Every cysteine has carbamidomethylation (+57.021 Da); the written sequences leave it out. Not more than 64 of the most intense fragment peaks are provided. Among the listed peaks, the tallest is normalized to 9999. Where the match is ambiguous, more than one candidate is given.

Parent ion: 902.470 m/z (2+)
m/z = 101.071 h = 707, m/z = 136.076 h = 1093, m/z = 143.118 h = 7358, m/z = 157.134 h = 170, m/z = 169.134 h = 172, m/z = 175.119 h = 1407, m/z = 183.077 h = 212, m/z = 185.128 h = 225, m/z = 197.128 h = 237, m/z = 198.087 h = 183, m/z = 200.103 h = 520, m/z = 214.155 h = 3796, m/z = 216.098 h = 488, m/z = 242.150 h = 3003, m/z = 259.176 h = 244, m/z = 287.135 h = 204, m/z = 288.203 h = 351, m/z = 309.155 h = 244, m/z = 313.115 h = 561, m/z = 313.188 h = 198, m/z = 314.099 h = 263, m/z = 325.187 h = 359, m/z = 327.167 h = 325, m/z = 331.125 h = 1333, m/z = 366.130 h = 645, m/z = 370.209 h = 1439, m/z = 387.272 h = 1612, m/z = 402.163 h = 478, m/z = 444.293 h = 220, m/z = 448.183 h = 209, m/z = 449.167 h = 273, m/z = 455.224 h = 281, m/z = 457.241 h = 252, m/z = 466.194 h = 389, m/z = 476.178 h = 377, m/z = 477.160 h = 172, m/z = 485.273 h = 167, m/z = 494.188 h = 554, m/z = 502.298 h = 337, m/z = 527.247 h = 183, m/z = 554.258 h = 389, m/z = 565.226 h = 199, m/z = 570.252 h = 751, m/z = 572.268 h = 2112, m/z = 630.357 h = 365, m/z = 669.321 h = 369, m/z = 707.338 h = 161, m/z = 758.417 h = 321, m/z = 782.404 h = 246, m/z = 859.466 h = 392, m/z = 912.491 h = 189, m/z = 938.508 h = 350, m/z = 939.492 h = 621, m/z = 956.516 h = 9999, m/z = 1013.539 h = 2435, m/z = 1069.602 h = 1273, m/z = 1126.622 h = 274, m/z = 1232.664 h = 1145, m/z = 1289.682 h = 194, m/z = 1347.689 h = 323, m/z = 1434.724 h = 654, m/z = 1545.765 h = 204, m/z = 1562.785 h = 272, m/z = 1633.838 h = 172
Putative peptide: [+42.0106]-ISQSNYIPTQQDVLR
Est. probability: 0.99
Lower-ranked matches: n/a
PTMs: acetylation on the N-terminus; Calculated mass: 1802.9163 Da; Matched intensity: 46%; Bonds covered: 10 of 14; From protein: Guanine nucleotide-binding protein G(i) subunit alpha-3 (GNAI3, P08754); Protein's organism: Homo sapiens; Stretches of unproven order: I1-N5
Interpreted peaks: 101.071 is immonium Q | 136.076 is immonium Y | 175.119 is y1+ | 198.087 is int SQ-H2O | 216.098 is int SQ | 288.203 is y2+ | 309.155 is int PTQ-H2O | 327.167 is int PTQ | 387.272 is y3+ | 455.224 is int PTQQ | 485.273 is y4-NH3+ | 502.298 is y4+ | 554.258 is b5-H2O+ | 570.252 is int PTQQD | 572.268 is b5+ | 630.357 is y5+ | 669.321 is int PTQQDV | 758.417 is y6+ | 859.466 is y7+ | 938.508 is y8-H2O+ | 939.492 is y8-NH3+ | 956.516 is y8+ | 1069.602 is y9+ | 1232.664 is y10+

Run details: The material is from Homo sapiens. The sample: clinical group: histologically normal; time: adult; material: CD4+ T cells; extract: SDS-PAGE gel protein fractionation; method: gel fractionation, LTQ Orbitrap Velos; fraction: 22. Digestion: trypsin. How were the ions fragmented? By HCD.